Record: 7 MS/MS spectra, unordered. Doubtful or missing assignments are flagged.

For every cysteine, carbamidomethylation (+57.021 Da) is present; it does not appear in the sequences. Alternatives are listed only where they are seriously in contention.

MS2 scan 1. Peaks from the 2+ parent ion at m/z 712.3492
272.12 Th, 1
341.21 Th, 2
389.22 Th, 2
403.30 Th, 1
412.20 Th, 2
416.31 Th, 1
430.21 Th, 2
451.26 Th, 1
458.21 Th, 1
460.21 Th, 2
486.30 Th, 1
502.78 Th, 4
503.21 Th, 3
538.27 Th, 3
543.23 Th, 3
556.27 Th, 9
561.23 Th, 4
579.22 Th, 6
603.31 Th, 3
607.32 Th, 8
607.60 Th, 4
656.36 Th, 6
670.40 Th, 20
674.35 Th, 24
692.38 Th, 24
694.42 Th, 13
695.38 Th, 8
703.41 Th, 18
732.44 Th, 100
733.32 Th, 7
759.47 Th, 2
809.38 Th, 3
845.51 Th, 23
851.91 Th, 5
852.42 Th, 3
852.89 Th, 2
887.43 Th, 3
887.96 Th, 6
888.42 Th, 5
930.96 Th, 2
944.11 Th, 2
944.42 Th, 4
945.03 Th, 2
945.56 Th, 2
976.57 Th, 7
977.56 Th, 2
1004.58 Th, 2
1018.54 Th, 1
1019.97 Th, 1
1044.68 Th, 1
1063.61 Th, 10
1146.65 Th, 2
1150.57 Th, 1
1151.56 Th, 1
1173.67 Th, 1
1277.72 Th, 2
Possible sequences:
#1 AASMSMIPTSTGAAK: 0.90
Backbone bonds with an ion: 5 of 14
Peak assignments:
272.12 Th, 1 ?
341.21 Th, 2 ?
389.22 Th, 2 ?
403.30 Th, 1 ?
412.20 Th, 2 ?
416.31 Th, 1 ?
430.21 Th, 2 ?
451.26 Th, 1 ?
458.21 Th, 1 ?
460.21 Th, 2 ?
486.30 Th, 1 ?
502.78 Th, 4 ?
503.21 Th, 3 ?
538.27 Th, 3 ?
543.23 Th, 3 ?
556.27 Th, 9 ?
561.23 Th, 4 b6-H2O
579.22 Th, 6 b6
603.31 Th, 3 ?
607.32 Th, 8 ?
607.60 Th, 4 ?
656.36 Th, 6 ?
670.40 Th, 20 ?
674.35 Th, 24 b7-H2O
692.38 Th, 24 b7
694.42 Th, 13 ?
695.38 Th, 8 ?
703.41 Th, 18 prec-H2O^2
732.44 Th, 100 y8
733.32 Th, 7 y8+i
759.47 Th, 2 ?
809.38 Th, 3 ?
845.51 Th, 23 y9
851.91 Th, 5 ?
852.42 Th, 3 ?
852.89 Th, 2 ?
887.43 Th, 3 ?
887.96 Th, 6 ?
888.42 Th, 5 ?
930.96 Th, 2 ?
944.11 Th, 2 ?
944.42 Th, 4 ?
945.03 Th, 2 ?
945.56 Th, 2 ?
976.57 Th, 7 y10
977.56 Th, 2 ?
1004.58 Th, 2 ?
1018.54 Th, 1 ?
1019.97 Th, 1 ?
1044.68 Th, 1 ?
1063.61 Th, 10 y11
1146.65 Th, 2 ?
1150.57 Th, 1 ?
1151.56 Th, 1 ?
1173.67 Th, 1 ?
1277.72 Th, 2 b14

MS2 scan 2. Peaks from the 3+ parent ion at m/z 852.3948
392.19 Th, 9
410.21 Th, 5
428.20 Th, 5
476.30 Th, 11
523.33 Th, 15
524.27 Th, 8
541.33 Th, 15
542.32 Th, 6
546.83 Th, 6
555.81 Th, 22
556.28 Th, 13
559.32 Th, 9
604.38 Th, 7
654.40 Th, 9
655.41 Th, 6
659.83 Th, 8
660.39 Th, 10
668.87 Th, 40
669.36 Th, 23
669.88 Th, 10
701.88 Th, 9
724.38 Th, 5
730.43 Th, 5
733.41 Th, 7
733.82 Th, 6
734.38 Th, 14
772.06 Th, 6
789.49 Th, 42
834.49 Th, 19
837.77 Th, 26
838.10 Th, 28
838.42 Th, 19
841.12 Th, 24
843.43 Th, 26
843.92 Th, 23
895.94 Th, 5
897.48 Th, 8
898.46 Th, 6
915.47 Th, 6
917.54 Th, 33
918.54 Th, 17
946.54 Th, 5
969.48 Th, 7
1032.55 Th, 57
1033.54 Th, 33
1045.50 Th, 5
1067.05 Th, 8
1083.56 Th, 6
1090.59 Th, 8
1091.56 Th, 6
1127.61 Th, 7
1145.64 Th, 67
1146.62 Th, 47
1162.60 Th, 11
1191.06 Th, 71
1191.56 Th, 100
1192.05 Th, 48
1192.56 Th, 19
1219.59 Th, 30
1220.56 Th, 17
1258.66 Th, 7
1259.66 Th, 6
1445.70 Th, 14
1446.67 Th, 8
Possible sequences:
#1 TAAYGHFGREEPEFTWERTDR: 0.90
Backbone bonds with an ion: 4 of 20
Peak assignments:
392.19 Th, 9 ?
410.21 Th, 5 ?
428.20 Th, 5 ?
476.30 Th, 11 ?
523.33 Th, 15 ?
524.27 Th, 8 ?
541.33 Th, 15 ?
542.32 Th, 6 ?
546.83 Th, 6 ?
555.81 Th, 22 y8^2
556.28 Th, 13 ?
559.32 Th, 9 ?
604.38 Th, 7 ?
654.40 Th, 9 ?
655.41 Th, 6 ?
659.83 Th, 8 y10-H2O^2
660.39 Th, 10 ?
668.87 Th, 40 y10^2
669.36 Th, 23 ?
669.88 Th, 10 ?
701.88 Th, 9 ?
724.38 Th, 5 y11-H2O^2
730.43 Th, 5 b7-H2O
733.41 Th, 7 y11^2
733.82 Th, 6 ?
734.38 Th, 14 ?
772.06 Th, 6 ?
789.49 Th, 42 ?
834.49 Th, 19 ?
837.77 Th, 26 ?
838.10 Th, 28 ?
838.42 Th, 19 b15-H2O^2
841.12 Th, 24 ?
843.43 Th, 26 ?
843.92 Th, 23 ?
895.94 Th, 5 ?
897.48 Th, 8 ?
898.46 Th, 6 ?
915.47 Th, 6 ?
917.54 Th, 33 ?
918.54 Th, 17 ?
946.54 Th, 5 y7-NH3
969.48 Th, 7 ?
1032.55 Th, 57 ?
1033.54 Th, 33 ?
1045.50 Th, 5 ?
1067.05 Th, 8 ?
1083.56 Th, 6 ?
1090.59 Th, 8 b10
1091.56 Th, 6 b10+i
1127.61 Th, 7 ?
1145.64 Th, 67 ?
1146.62 Th, 47 ?
1162.60 Th, 11 ?
1191.06 Th, 71 b20^2
1191.56 Th, 100 ?
1192.05 Th, 48 ?
1192.56 Th, 19 ?
1219.59 Th, 30 b11
1220.56 Th, 17 b11+i
1258.66 Th, 7 ?
1259.66 Th, 6 ?
1445.70 Th, 14 b13
1446.67 Th, 8 b13+i

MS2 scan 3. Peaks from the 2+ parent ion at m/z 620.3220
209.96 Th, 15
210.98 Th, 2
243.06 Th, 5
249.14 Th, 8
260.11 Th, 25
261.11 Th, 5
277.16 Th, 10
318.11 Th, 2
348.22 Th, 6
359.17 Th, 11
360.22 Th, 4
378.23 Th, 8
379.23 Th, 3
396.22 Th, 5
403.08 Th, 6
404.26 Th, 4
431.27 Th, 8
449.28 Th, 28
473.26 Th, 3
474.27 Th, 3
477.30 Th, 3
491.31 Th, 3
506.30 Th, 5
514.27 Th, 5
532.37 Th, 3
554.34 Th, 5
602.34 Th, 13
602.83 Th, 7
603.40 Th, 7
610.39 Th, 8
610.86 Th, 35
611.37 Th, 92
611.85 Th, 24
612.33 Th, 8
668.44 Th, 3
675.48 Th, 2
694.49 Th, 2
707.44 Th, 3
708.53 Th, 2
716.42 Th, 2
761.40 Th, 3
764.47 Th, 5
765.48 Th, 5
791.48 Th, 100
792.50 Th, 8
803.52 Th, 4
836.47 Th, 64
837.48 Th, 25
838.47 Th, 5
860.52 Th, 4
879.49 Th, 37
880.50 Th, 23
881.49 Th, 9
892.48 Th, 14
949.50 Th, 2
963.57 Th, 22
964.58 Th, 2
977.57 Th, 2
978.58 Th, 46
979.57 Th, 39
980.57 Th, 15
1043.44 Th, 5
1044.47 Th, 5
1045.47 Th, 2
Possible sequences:
#1 LYATPTSPYAR: 0.99
Backbone bonds with an ion: 4 of 10
Peak assignments:
209.96 Th, 15 ?
210.98 Th, 2 ?
243.06 Th, 5 ?
249.14 Th, 8 a2
260.11 Th, 25 ?
261.11 Th, 5 ?
277.16 Th, 10 b2
318.11 Th, 2 ?
348.22 Th, 6 b3
359.17 Th, 11 ?
360.22 Th, 4 ?
378.23 Th, 8 ?
379.23 Th, 3 ?
396.22 Th, 5 y7^2
403.08 Th, 6 ?
404.26 Th, 4 ?
431.27 Th, 8 b4-H2O
449.28 Th, 28 b4
473.26 Th, 3 ?
474.27 Th, 3 ?
477.30 Th, 3 ?
491.31 Th, 3 ?
506.30 Th, 5 y4
514.27 Th, 5 ?
532.37 Th, 3 ?
554.34 Th, 5 ?
602.34 Th, 13 ?
602.83 Th, 7 ?
603.40 Th, 7 ?
610.39 Th, 8 ?
610.86 Th, 35 ?
611.37 Th, 92 prec-H2O^2
611.85 Th, 24 ?
612.33 Th, 8 ?
668.44 Th, 3 ?
675.48 Th, 2 ?
694.49 Th, 2 ?
707.44 Th, 3 ?
708.53 Th, 2 ?
716.42 Th, 2 b7-H2O
761.40 Th, 3 ?
764.47 Th, 5 ?
765.48 Th, 5 ?
791.48 Th, 100 y7
792.50 Th, 8 y7+i
803.52 Th, 4 ?
836.47 Th, 64 ?
837.48 Th, 25 ?
838.47 Th, 5 ?
860.52 Th, 4 ?
879.49 Th, 37 ?
880.50 Th, 23 ?
881.49 Th, 9 ?
892.48 Th, 14 y8
949.50 Th, 2 ?
963.57 Th, 22 y9
964.58 Th, 2 y9+i
977.57 Th, 2 ?
978.58 Th, 46 ?
979.57 Th, 39 ?
980.57 Th, 15 ?
1043.44 Th, 5 ?
1044.47 Th, 5 ?
1045.47 Th, 2 ?

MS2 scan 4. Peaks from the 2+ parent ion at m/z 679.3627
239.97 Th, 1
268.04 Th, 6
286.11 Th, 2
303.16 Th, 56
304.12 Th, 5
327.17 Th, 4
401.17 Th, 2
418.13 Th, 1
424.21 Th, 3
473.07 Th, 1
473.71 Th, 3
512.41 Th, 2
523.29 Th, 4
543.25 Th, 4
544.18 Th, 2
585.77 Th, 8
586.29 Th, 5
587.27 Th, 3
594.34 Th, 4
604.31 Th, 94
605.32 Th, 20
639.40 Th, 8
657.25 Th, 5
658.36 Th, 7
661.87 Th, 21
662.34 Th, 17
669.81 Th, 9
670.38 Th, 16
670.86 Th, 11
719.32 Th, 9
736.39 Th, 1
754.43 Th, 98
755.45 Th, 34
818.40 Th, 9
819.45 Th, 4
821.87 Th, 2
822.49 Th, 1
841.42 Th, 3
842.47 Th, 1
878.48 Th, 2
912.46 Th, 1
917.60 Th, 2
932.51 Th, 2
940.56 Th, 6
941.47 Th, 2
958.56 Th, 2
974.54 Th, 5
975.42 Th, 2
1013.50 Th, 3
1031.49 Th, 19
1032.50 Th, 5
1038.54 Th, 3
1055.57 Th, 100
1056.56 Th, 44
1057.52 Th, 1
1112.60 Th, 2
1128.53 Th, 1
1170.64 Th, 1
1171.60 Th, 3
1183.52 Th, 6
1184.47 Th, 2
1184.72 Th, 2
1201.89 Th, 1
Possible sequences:
#1 AVRGGVVDSVDGAR: 0.99
Backbone bonds with an ion: 12 of 13
Peak assignments:
239.97 Th, 1 ?
268.04 Th, 6 ?
286.11 Th, 2 ?
303.16 Th, 56 y3
304.12 Th, 5 ?
327.17 Th, 4 b3
401.17 Th, 2 y4-NH3
418.13 Th, 1 ?
424.21 Th, 3 b5-NH3
473.07 Th, 1 ?
473.71 Th, 3 ?
512.41 Th, 2 ?
523.29 Th, 4 b6-NH3
543.25 Th, 4 ?
544.18 Th, 2 ?
585.77 Th, 8 y12-H2O^2 or y12-NH3^2
586.29 Th, 5 y6-H2O
587.27 Th, 3 ?
594.34 Th, 4 y12^2
604.31 Th, 94 y6
605.32 Th, 20 y6+i
639.40 Th, 8 b7
657.25 Th, 5 ?
658.36 Th, 7 ?
661.87 Th, 21 ?
662.34 Th, 17 ?
669.81 Th, 9 ?
670.38 Th, 16 prec-H2O^2
670.86 Th, 11 ?
719.32 Th, 9 y7
736.39 Th, 1 b8-H2O
754.43 Th, 98 b8
755.45 Th, 34 b8+i
818.40 Th, 9 y8
819.45 Th, 4 y8+i
821.87 Th, 2 ?
822.49 Th, 1 ?
841.42 Th, 3 b9
842.47 Th, 1 b9+i
878.48 Th, 2 ?
912.46 Th, 1 ?
917.60 Th, 2 y9
932.51 Th, 2 ?
940.56 Th, 6 b10
941.47 Th, 2 b10+i
958.56 Th, 2 ?
974.54 Th, 5 y10
975.42 Th, 2 y10+i
1013.50 Th, 3 y11-H2O
1031.49 Th, 19 y11
1032.50 Th, 5 y11+i
1038.54 Th, 3 b11-NH3
1055.57 Th, 100 b11
1056.56 Th, 44 b11+i
1057.52 Th, 1 ?
1112.60 Th, 2 b12
1128.53 Th, 1 ?
1170.64 Th, 1 ?
1171.60 Th, 3 ?
1183.52 Th, 6 b13
1184.47 Th, 2 b13+i
1184.72 Th, 2 ?
1201.89 Th, 1 ?

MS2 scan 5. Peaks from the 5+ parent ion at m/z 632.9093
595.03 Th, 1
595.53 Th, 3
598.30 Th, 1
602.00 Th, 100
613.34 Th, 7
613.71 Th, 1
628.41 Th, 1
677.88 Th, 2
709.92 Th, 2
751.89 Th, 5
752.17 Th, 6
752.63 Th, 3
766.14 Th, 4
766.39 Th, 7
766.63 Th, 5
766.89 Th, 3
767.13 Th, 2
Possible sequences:
#1 VGPAEWTHAYGSPTHNAGFSVSAHAPAWVR: 0.60
#2 other: 0.40
Peak assignments: -

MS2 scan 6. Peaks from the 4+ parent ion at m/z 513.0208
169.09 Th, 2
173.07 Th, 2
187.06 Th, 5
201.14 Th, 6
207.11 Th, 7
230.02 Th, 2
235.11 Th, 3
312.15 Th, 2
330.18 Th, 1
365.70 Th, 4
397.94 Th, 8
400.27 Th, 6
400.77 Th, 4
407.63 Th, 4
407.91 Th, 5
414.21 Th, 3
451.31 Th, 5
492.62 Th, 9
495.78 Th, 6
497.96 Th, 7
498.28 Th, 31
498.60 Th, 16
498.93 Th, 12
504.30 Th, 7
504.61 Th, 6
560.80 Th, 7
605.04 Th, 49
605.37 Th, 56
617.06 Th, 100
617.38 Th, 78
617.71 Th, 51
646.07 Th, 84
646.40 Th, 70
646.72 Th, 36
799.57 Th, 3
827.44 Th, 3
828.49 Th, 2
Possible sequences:
#1 LSETLDRAFDEEVIRQK: 0.90
Backbone bonds with an ion: 5 of 16
Peak assignments:
169.09 Th, 2 ?
173.07 Th, 2 a2
187.06 Th, 5 ?
201.14 Th, 6 b2
207.11 Th, 7 ?
230.02 Th, 2 ?
235.11 Th, 3 ?
312.15 Th, 2 b3-H2O
330.18 Th, 1 b3
365.70 Th, 4 ?
397.94 Th, 8 ?
400.27 Th, 6 ?
400.77 Th, 4 ?
407.63 Th, 4 ?
407.91 Th, 5 ?
414.21 Th, 3 ?
451.31 Th, 5 y7^2
492.62 Th, 9 ?
495.78 Th, 6 ?
497.96 Th, 7 ?
498.28 Th, 31 ?
498.60 Th, 16 ?
498.93 Th, 12 ?
504.30 Th, 7 ?
504.61 Th, 6 ?
560.80 Th, 7 ?
605.04 Th, 49 ?
605.37 Th, 56 ?
617.06 Th, 100 y15^3
617.38 Th, 78 ?
617.71 Th, 51 y10^2
646.07 Th, 84 y16^3
646.40 Th, 70 ?
646.72 Th, 36 ?
799.57 Th, 3 ?
827.44 Th, 3 ?
828.49 Th, 2 ?

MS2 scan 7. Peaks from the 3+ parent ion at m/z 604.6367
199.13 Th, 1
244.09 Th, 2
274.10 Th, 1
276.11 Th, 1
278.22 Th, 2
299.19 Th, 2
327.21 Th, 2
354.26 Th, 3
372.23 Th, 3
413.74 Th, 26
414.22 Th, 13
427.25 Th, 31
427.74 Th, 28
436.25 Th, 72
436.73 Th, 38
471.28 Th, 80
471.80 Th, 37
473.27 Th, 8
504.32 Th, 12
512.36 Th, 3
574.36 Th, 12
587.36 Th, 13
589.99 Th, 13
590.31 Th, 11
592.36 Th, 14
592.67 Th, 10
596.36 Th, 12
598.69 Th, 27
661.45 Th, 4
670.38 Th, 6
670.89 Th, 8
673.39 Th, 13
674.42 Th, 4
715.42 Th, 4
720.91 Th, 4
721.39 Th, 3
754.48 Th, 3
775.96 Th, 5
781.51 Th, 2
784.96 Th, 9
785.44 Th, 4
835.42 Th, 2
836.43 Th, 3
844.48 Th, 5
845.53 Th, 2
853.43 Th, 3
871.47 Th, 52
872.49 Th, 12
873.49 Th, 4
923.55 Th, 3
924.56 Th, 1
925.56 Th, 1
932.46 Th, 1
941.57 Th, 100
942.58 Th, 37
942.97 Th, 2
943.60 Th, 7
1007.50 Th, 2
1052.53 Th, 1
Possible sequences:
#1 VGDRMNPTPEELTQPK: 0.99
Backbone bonds with an ion: 7 of 15
Peak assignments:
199.13 Th, 1 ?
244.09 Th, 2 ?
274.10 Th, 1 ?
276.11 Th, 1 ?
278.22 Th, 2 ?
299.19 Th, 2 ?
327.21 Th, 2 ?
354.26 Th, 3 y3-H2O
372.23 Th, 3 y3
413.74 Th, 26 ?
414.22 Th, 13 ?
427.25 Th, 31 b8-H2O^2
427.74 Th, 28 ?
436.25 Th, 72 b8^2
436.73 Th, 38 ?
471.28 Th, 80 y8^2
471.80 Th, 37 ?
473.27 Th, 8 y4
504.32 Th, 12 ?
512.36 Th, 3 ?
574.36 Th, 12 ?
587.36 Th, 13 ?
589.99 Th, 13 ?
590.31 Th, 11 ?
592.36 Th, 14 ?
592.67 Th, 10 ?
596.36 Th, 12 ?
598.69 Th, 27 prec-H2O^3
661.45 Th, 4 b12-H2O^2
670.38 Th, 6 b12^2
670.89 Th, 8 ?
673.39 Th, 13 b6
674.42 Th, 4 b6+i
715.42 Th, 4 y6
720.91 Th, 4 b13^2
721.39 Th, 3 ?
754.48 Th, 3 ?
775.96 Th, 5 b14-H2O^2
781.51 Th, 2 ?
784.96 Th, 9 b14^2
785.44 Th, 4 ?
835.42 Th, 2 ?
836.43 Th, 3 ?
844.48 Th, 5 y7
845.53 Th, 2 y7+i
853.43 Th, 3 b8-H2O
871.47 Th, 52 b8
872.49 Th, 12 b8+i
873.49 Th, 4 ?
923.55 Th, 3 y8-H2O
924.56 Th, 1 y8-H2O+i
925.56 Th, 1 ?
932.46 Th, 1 ?
941.57 Th, 100 y8
942.58 Th, 37 y8+i
942.97 Th, 2 ?
943.60 Th, 7 ?
1007.50 Th, 2 ?
1052.53 Th, 1 ?

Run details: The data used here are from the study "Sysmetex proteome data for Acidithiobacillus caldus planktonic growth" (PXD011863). The sample originates from Acidithiobacillus caldus. Part of a biomining project studying planktonic and mineral-attached (biofilm) cells of acidophilic bacteria during chalcopyrite bioleaching, alone or in combinations and inoculation orders. This dataset holds proteomes of planktonic Acidithiobacillus caldus cells. Digested with trypsin. Instrument used: LTQ Orbitrap Elite. Fragments were measured at unit resolution, so match them within 0.5 m/z.